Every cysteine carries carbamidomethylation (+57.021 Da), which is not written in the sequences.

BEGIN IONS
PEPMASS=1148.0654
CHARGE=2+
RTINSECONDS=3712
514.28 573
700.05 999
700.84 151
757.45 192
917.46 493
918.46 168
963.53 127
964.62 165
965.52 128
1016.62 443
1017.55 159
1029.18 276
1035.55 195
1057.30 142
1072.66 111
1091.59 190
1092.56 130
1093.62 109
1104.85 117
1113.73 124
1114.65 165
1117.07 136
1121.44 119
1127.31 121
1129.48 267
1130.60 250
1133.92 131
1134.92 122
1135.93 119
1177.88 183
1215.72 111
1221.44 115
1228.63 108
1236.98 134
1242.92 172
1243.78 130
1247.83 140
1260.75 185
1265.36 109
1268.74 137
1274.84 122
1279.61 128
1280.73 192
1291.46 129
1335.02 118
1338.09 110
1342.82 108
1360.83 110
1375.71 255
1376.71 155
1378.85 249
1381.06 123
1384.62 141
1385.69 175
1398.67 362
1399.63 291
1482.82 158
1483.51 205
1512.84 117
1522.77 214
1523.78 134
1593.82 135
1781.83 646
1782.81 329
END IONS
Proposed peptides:
* LLSMQEAFDLMVCSGVPLER [90%]
PTMs: only the fixed ones; Formula: C99H163N25O31S3; Intensity explained: 37%; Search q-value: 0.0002; From protein: tRNA-splicing endonuclease subunit Sen54 N-terminal domain-containing protein (CHLRE_03g204750v5, A0A2K3DZ39); Position in protein: 166-185; Neutral mass: 2294.116 Da
Peak identities: 1781.83 (b16), 514.28 (y4), 917.46 (y8), 1016.62 (y9), 1782.81 (b16 13C), 1375.71 (y12), 1378.85 (b12), 1522.77 (y13), 1035.55 (b9), 757.45 (y7), 1091.59 (y19 2+), 1260.75 (y11), 918.46 (y8 13C), 1376.71 (y12 13C), 1593.82 (y14), 1523.78 (y13 13C), 1279.61 (b11)

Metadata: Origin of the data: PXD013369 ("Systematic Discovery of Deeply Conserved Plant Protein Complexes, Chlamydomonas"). The material is from Chlamydomonas reinhardtii. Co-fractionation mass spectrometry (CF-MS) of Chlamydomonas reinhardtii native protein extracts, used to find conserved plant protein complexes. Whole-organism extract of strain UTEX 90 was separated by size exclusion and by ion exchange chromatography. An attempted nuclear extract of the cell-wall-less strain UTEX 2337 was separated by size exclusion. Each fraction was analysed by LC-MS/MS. Experimental condition: run type: fraction series; material: whole cells; fraction: 50. For digestion, trypsin was used. Fragmentation | CID. The fragment scans are low resolution (about ±0.5 m/z).